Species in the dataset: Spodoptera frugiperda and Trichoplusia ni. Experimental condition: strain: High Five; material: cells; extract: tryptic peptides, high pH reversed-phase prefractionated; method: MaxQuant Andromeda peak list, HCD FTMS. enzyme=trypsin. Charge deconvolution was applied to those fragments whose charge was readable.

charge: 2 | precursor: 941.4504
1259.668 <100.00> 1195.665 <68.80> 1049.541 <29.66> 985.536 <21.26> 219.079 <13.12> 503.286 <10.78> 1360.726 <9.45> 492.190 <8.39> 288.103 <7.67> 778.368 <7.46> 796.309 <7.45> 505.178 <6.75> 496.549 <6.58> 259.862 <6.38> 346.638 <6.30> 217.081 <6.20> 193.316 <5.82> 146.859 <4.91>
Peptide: MSSTDTPLGTLQM(+15.99)LQDK, fairly high, 90%
Molecular formula: C77H132N20O30S2 | Theoretical neutral mass: 1880.8860 Da | Mass error: +0.1 ppm | Bond coverage: 6 of 16 | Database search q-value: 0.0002 | Precursor neutral mass: 1880.886 Da | Residues the ladder does not order: M1-S2, S3-D5, P7-L8, G9-L11, Q12-M13, L14-K17
Peak annotations: 503.286 = y4, 778.368 = y6, 1049.541 = y9, 1259.668 = y11, 1360.726 = y12, 219.079 = b2, 985.536 = y9-CH4SO, 288.103 = b3-H2O, 217.081 = internal TD